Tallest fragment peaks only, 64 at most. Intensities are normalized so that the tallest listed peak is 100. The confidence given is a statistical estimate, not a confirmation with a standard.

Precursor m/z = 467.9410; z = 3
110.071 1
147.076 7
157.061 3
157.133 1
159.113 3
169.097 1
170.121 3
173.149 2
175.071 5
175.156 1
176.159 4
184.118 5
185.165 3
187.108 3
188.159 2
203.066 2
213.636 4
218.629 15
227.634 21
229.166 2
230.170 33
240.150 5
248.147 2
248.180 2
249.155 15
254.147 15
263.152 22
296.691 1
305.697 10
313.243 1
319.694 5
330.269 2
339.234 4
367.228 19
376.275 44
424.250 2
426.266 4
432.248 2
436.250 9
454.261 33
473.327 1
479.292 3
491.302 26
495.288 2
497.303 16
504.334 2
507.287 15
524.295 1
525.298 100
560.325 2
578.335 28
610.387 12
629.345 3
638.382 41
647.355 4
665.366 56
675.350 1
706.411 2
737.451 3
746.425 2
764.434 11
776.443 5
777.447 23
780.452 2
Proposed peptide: [TMT6plex]-HSAIVSSDK[TMT6plex] [0.99]
PTMs: a TMT 6/10/11-plex tag on the N-terminus and a TMT 6/10/11-plex tag on K9 | Calculated mass: 1400.8029 Da | Precursor mass error: -1.2 ppm | Share of listed intensity explained: 84% | Backbone bonds with an ion: 8 of 8 | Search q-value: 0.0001 | Protein match: non-specific serine/threonine protein kinase (sti, M9PI41) | Position in protein: 1659-1667 | Order not shown by the fragments: none
Ion assignments: {"b_3": 525.298, "y_4": 665.366, "y_1": 376.275, "b_4": 638.382, "tag ion": 230.170, "b_2": 454.261, "y_3": 578.335, "y_2": 491.302, "b_3(2+)": 263.152, "b_2(2+)": 227.634, "b_1": 367.228, "a_3": 497.303, "b_2-18(2+)": 218.629, "b_3-18": 507.287, "b_3-18(2+)": 254.147, "a_4": 610.387, "y_5": 764.434, "b_2-18": 436.250, "int SS-28": 147.076, "b_4(2+)": 319.694, "b_1(2+)": 184.118, "int SS": 175.071, "y_4-18": 647.355, "a_1": 339.234, "a_2": 426.266, "b_5": 737.451, "int SS-18": 157.061, "int VS-28": 159.113, "int VS": 187.108, "int SD": 203.066, "y_3-18": 560.325, "y_5-18": 746.425, "immonium H": 110.071, "int VS-18": 169.097}

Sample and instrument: Sampled organism(s): Drosophila melanogaster. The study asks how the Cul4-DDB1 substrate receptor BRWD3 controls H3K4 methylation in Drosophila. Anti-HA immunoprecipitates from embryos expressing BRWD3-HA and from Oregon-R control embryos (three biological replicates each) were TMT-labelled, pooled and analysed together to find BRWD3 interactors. Experimental condition: material: embryos; time: 18-24 h after egg laying; extract: anti-HA immunoprecipitation; mixed conditions: BRWD3-HA IP and Oregon-R control IP, 3 replicates each. Protein digestion was performed with trypsin. Note that the data were acquired on Orbitrap Fusion with HCD fragmentation.